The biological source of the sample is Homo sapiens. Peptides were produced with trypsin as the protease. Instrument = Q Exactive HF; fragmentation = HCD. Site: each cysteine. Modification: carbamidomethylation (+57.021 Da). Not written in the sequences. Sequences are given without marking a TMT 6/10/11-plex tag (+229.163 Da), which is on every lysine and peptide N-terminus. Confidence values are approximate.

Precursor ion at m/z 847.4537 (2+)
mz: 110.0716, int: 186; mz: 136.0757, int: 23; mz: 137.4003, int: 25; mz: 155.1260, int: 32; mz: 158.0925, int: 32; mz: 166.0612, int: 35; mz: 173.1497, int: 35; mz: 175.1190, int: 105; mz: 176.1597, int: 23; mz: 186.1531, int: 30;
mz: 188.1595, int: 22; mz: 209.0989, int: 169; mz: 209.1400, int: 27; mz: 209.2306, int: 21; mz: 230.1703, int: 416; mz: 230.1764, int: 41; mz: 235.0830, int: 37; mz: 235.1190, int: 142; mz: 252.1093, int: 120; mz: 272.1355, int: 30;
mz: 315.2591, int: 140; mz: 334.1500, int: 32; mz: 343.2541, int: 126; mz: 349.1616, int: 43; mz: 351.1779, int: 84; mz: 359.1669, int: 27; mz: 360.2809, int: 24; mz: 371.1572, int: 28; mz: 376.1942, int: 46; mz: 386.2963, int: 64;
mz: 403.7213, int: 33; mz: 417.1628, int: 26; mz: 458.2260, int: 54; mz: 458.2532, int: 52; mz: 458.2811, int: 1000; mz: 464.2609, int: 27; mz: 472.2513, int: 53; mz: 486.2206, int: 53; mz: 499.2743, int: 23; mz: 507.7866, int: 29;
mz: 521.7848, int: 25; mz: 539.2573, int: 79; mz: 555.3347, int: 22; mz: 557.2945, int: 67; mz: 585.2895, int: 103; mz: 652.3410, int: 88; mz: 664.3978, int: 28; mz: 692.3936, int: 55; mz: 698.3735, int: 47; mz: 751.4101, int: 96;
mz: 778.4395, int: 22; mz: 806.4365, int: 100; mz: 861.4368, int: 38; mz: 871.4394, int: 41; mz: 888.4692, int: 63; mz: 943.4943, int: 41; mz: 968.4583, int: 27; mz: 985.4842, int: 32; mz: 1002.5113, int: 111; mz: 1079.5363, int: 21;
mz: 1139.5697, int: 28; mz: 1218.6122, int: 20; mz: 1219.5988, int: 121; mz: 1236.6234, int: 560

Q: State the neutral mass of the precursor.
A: Computed: 1692.893 Da. Method: (m/z − 1.00728) × 2.

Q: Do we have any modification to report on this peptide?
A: No reportable modification.

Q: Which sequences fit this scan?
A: LDPHNHVLYSNR, 99%

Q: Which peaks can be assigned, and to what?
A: 110.0716 H immonium, 136.0757 Y immonium, 158.0925 y1-NH3, 175.1190 y1, 230.1703 cleaved tag, 235.1190 int(PH), 252.1093 int(HN), 272.1355 y2-NH3, 315.2591 a1, 343.2541 b1, 349.1616 int(PHN), 351.1779 int(NHV), 359.1669 y3-NH3, 376.1942 y3, 458.2811 b2, 464.2609 int(NHVL), 472.2513 b6(2+), 486.2206 int(PHNH), 521.7848 b7(2+), 539.2573 y4, 555.3347 b3, 585.2895 int(PHNHV), 652.3410 y5, 664.3978 a4, 692.3936 b4, 698.3735 int(PHNHVL), 751.4101 y6, 778.4395 a5, 806.4365 b5, 871.4394 y7-NH3, 888.4692 y7, 943.4943 b6, 985.4842 y8-NH3, 1002.5113 y8, 1139.5697 y9, 1218.6122 y10-H2O, 1219.5988 y10-NH3, 1236.6234 y10

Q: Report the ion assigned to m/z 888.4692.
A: For m/z 888.4692, the assignment is y7: the last 7 residues (HVLYSNR), charge 1+.

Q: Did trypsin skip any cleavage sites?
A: No missed sites.